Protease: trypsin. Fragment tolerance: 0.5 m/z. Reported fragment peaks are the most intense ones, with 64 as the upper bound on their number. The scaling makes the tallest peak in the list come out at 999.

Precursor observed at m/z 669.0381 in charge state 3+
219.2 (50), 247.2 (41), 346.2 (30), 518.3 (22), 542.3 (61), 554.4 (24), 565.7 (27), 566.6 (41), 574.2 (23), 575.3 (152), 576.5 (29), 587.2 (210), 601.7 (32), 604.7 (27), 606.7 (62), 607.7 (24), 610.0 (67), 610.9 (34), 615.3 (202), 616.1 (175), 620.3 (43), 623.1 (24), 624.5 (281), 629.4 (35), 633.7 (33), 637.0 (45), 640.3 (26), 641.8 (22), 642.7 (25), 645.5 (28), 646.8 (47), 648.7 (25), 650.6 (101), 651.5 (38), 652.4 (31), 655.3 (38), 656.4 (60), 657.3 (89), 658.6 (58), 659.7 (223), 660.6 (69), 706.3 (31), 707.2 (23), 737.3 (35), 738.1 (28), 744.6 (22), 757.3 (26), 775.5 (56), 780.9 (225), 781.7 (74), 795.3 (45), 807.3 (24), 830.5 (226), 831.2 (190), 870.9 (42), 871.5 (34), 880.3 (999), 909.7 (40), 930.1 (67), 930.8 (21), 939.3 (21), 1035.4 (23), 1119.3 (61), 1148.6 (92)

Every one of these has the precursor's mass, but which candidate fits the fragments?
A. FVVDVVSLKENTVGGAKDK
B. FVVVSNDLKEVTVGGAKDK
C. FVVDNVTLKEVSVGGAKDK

Chosen: B (FVVVSNDLKEVTVGGAKDK).

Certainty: 99%
Ions assigned: a2 (219.2), b2 (247.2), b3 (346.2), y5 (518.3), y6 (575.3), y6 isotope (576.5), y17+++ (587.2), b11++ (616.1), y12++ (623.1), b6-NH3 (629.4), y7-H2O (656.4), y7-NH3 or b12-H2O++ (657.3), y8 (775.5), y15++ (780.9), y16++ (830.5), y17++ (880.3)